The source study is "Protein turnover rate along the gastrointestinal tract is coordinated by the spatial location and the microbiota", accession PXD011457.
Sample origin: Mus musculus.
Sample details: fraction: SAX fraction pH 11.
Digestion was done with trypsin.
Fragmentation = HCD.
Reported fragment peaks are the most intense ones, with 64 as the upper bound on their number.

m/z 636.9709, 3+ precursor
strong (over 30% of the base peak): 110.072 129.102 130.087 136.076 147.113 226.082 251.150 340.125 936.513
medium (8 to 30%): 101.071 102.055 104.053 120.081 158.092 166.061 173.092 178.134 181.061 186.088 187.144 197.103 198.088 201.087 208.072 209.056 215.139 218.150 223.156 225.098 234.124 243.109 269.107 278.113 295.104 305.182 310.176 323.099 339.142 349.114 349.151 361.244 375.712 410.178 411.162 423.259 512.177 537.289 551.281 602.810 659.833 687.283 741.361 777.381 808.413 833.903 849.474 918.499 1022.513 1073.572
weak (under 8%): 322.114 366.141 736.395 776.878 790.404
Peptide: QNNAYNMHSIRSSTSAK
Reliability: 0.99
Elemental formula: C77H125N27O28S; Precursor error: +0.0 ppm; Share of listed intensity explained: 66%; Cleavages seen: 12 of 16; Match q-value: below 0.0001; Organism: Mus musculus; Order not fixed by the main ion series: Q1-N2, R11-T14
What each peak is: 129.102 = y1-H2O; 147.113 = y1; 130.087 = y1-NH3; 110.072 = imm H; 340.125 = b3-NH3; 136.076 = imm Y; 226.082 = b2-NH3; 936.513 = y9; 101.071 = a1; 225.098 = b2-H2O; 659.833 = y12^2; 1073.572 = y10; 411.162 = b4-NH3; 741.361 = y13^2; 218.150 = y2; 602.810 = y11^2; 537.289 = y10^2; 278.113 = internal-YN; 243.109 = b2; 186.088 = internal-NA; 305.182 = y3; 687.283 = b6-H2O; 339.142 = b3-H2O; 104.053 = imm M; 918.499 = y9-H2O; 410.178 = b4-H2O; 849.474 = y8; 833.903 = y15^2; 777.381 = y14^2 13C; 158.092 = internal-NA-CO; 269.107 = internal-MH; 349.151 = internal-NAY; 736.395 = y7; 776.878 = y14^2